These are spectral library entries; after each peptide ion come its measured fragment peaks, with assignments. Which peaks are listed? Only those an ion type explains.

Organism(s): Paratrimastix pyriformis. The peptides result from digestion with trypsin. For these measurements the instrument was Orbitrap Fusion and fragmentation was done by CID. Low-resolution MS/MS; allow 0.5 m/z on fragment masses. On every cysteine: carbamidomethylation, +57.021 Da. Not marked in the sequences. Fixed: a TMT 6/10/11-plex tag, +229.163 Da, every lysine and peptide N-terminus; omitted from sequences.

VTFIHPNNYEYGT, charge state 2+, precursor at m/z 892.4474
577.1,43.1 b3 or b8^2
658.6,52.4 b9^2
690.4,48.5 b4
691.4,25.6 b4 13C
799.5,14.3 a5
827.5,100.0 b5
940.4,6.4 y8-NH3
957.4,39.4 y8
1077.4,7.3 y9-NH3
1094.5,7.5 y9
Probability: 99%